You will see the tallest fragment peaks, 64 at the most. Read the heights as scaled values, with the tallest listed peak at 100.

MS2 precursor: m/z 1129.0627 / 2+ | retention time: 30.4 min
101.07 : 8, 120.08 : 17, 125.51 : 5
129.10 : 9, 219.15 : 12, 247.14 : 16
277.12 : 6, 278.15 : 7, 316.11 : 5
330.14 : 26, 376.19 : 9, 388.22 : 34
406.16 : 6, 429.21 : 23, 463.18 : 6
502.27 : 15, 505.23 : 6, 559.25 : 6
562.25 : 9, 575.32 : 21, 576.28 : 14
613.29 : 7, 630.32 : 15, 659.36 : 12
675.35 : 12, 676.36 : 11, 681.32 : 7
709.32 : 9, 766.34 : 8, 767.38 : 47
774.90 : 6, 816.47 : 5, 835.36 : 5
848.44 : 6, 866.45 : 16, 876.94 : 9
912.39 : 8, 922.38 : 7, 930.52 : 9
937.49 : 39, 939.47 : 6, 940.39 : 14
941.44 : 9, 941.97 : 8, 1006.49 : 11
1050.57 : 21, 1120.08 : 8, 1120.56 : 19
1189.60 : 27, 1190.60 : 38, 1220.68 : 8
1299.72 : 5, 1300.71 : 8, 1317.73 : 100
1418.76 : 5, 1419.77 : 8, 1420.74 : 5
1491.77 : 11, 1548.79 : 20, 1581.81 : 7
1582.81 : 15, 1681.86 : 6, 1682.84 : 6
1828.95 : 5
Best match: VFEEGFGC[Propionamide]PGLIAVHQNPSGK [good]
Explained intensity: 60%
Backbone bonds with an ion: 14 of 20
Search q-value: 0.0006
Source protein: Ketol-acid reductoisomerase (NADP(+)) (ilvC, B2URB8)
Position in protein: 138-158
Species: Akkermansia muciniphila
Measured neutral mass: 2256.111 Da
Stretches of unproven order: V1-F2, G10-L11, Q16-N17, P18-K21
What each peak is:
101.07: imm. Q
120.08: imm. F
129.10: y1-H2O+
219.15: a2+
247.14: b2+
277.12: internal FE
316.11: internal EEG
376.19: b3+
388.22: y4+
406.16: internal FEE
463.18: internal FEEG
505.23: b4+
562.25: b5+
613.29: y6-NH3+
630.32: y6+
659.36: y13++
681.32: a6+
709.32: b6+
766.34: b7+
767.38: y7+
774.90: y15++
848.44: y16++
866.45: y8+
876.94: y17++
912.39: a8+
922.38: b8-H2O+
937.49: y9+
940.39: b8+
1050.57: y10+
1220.68: y12+
1299.72: y13-H2O+
1300.71: y13-NH3+
1317.73: y13+
1491.77: y14+
1548.79: y15+

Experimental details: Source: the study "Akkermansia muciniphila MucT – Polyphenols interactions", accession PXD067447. Sample species: Akkermansia muciniphila ATCC BAA-835. Sample details: strain: MucT (ATCC BAA-835); material: cells; medium: basal medium; treatment: vehicle control; time: 12 h. Digestion enzyme: trypsin. Peptides were fragmented with HCD and the spectra were recorded on Orbitrap Exploris 480.